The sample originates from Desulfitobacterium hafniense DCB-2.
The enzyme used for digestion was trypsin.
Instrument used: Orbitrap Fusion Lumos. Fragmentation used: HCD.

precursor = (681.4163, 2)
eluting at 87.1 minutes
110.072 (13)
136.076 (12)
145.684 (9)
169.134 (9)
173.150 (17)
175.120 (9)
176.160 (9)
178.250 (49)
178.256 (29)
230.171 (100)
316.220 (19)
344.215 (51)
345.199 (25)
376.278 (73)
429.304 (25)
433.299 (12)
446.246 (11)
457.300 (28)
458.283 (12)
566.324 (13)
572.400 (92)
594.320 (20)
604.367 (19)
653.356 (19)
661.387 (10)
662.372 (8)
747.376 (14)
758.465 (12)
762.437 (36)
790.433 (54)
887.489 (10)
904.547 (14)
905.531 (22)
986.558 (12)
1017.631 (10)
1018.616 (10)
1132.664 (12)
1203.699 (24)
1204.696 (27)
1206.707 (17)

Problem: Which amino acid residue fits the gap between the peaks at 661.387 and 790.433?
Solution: Between the peaks lies a gap of 129.046, matching glutamine (Q) with deamidation, for which the residue mass is 129.043.

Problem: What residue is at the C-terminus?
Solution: Lysine [K].

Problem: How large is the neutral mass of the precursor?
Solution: (m/z − 1.00728) × 2 = 1360.818 Da.

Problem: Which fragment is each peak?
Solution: y1 376.278, y3 572.400, y5 758.465, y6 905.531, y7 1018.616, b1 344.215, b2 457.300, b3 604.367, b4 661.387, b5 790.433, b6 887.489, b7 986.558, a1 316.220, a2 429.304, a5 762.437, cleaved tag 230.171

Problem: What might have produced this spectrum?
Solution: [TMT6plex]-NIFGQ[Deamidated]PVK[TMT6plex], 98%